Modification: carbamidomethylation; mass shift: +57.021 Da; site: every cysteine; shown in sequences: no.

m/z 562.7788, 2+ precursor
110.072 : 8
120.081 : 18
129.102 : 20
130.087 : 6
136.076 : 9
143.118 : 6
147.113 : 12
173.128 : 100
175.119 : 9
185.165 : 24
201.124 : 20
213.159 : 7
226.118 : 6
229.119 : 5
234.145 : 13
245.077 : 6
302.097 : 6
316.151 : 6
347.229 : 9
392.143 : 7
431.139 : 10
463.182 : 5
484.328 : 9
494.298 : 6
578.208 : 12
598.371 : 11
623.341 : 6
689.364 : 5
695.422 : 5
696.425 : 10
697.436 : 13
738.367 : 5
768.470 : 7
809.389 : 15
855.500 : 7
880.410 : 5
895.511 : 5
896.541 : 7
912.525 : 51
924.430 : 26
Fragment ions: {"120.081": "immonium F", "129.102": "y1-H2O", "130.087": "y1-NH3", "147.113": "y1", "173.128": "a2", "201.124": "b2", "229.119": "internal LD", "234.145": "y2", "245.077": "internal DE", "302.097": "internal DAD", "316.151": "b3", "347.229": "y3", "392.143": "internal DEF", "431.139": "internal DADE", "463.182": "internal ADEF", "494.298": "y4", "623.341": "y5", "738.367": "y6", "924.430": "y8"}
Top hit: SLDADEFISK (0.99)
Modified residues: none; Formula: C49H77N11O19; Monoisotopic mass: 1123.5397 Da; Bonds covered: 8 of 9; Observed mass: 1123.543 Da

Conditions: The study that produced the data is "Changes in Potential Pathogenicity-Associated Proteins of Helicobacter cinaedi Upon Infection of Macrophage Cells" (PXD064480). Sample origin: Helicobacter cinaedi CCUG 18818 = ATCC BAA-847. Sample details: strain: ATCC BAA-847. Cleaved with trypsin. These spectra were measured on Q Exactive HF.